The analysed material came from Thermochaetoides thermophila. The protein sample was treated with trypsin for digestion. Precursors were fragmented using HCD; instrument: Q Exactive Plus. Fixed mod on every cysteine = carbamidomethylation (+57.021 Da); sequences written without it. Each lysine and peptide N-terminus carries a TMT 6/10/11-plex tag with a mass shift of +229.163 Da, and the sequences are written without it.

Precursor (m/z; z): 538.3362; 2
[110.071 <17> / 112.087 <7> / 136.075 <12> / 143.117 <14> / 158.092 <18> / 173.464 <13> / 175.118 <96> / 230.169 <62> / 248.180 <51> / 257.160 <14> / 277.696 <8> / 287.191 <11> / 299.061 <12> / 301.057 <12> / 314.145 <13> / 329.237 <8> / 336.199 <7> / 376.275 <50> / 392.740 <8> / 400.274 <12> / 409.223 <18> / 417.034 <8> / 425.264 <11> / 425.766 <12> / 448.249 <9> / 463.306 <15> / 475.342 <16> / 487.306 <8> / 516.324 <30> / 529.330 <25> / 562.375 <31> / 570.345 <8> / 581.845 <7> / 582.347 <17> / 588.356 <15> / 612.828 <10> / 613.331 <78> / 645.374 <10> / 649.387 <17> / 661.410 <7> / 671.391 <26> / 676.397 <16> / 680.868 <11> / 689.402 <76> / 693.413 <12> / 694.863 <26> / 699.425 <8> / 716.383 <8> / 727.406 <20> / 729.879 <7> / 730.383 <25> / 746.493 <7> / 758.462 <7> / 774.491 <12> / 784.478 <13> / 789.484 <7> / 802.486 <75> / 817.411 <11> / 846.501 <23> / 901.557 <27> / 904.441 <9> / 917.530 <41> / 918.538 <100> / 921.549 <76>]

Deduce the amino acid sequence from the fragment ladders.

With m/z 538.3362 and charge 2+, the precursor has a neutral mass of 1074.658 Da.

The y ladder begins at 19.018 (water plus a proton) and is read from the C-terminus:
y1 175.118: +156.100 = R
y ion 676.397: +501.279 = a gap that this step does not resolve
y ion 789.484: +113.087 = L/I
Going from the last y ion to the whole peptide (MH+): 286.18 = G with the terminal +229.16

b ions read from the N-terminal end; the starting point is a proton (1.007):
b1 287.191: +286.184 = G with the terminal +229.16
b2 400.274: +113.083 = L/I
b3 487.306: +87.032 = S
b4 588.356: +101.050 = T
b5 689.402: +101.046 = T
b6 802.486: +113.084 = L/I
b7 901.557: +99.071 = V
Mass difference, last b ion to MH+ minus H2O: 156.10 = R

Assigned peptide GLSTTLVR, theoretical mass 1074.660 Da. Telling L from I takes more than these masses.

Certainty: high, 99%
Labelled peaks: 175.118 y1, 689.402 b5, 802.486 b6, 230.169 cleaved tag, 901.557 b7, 671.391 b5-H2O, 529.330 precursor-H2O 2+, 158.092 y1-NH3, 676.397 y6, 588.356 b4, 257.160 y2-NH3, 784.478 b6-H2O, 400.274 b2, 774.491 a6, 287.191 b1, 487.306 b3, 570.345 b4-H2O, 789.484 y7, 661.410 a5, 112.087 R-NH3 immonium